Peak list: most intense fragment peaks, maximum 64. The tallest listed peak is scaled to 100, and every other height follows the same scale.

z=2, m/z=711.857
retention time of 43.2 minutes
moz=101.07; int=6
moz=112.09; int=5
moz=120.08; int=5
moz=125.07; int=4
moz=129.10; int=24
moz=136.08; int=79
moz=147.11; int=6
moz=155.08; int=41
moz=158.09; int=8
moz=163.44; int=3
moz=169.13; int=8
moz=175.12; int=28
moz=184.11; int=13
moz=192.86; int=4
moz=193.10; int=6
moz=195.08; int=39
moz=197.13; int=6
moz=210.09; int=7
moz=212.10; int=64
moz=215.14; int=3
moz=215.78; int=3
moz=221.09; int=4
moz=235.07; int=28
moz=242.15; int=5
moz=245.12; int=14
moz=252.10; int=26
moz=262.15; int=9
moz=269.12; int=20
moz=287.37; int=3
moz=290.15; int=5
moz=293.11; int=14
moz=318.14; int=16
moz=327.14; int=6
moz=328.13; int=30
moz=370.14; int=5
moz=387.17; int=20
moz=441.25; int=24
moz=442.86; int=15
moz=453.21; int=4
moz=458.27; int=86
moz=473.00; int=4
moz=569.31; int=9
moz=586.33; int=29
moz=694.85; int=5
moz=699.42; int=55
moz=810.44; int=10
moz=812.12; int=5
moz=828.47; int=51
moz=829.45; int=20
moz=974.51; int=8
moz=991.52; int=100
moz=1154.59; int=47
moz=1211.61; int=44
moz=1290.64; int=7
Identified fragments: 175.12: y1 | 262.15: y2 | 458.27: y4 | 586.33: y5 | 699.42: y6 | 828.47: y7 | 991.52: y8 | 1154.59: y9 | 1211.61: y10 | 212.10: b2 | 269.12: b3 | 158.09: y1-NH3 | 245.12: y2-NH3 | 441.25: y4-NH3 | 569.31: y5-NH3 | 810.44: y7-H2O | 1290.64: y11-H2O | 195.08: b2-NH3 | 252.10: b3-NH3 | 184.11: a2 | 155.08: int(PG) | 169.13: int(PV-CO) | 193.10: int(GY-CO) | 197.13: int(PV) | 221.09: int(GY) | 242.15: int(LQ) | 293.11: int(YE) | 318.14: int(PGY) | 101.07: Imm-Q | 112.09: Imm-R-NH3 | 136.08: Imm-Y
Top candidate: NPGYYELQPVSR
Confidence in the match: high
Close rivals: n/a
Bonds covered: 9 of 11
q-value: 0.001
From protein: DUF4105 domain-containing protein (FUT82_14445, A0AAE6M931)
Precursor neutral mass: 1421.699 Da
Order taken from the database: N1-P2, P9-V10

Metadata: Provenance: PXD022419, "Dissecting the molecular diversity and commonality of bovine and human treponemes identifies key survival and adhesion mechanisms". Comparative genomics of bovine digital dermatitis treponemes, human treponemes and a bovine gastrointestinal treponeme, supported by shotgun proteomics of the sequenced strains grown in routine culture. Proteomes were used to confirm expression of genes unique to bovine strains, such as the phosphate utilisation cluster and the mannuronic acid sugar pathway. Sample conditions: material: cell pellet. For digestion, trypsin was used. Spectra were acquired on Q Exactive.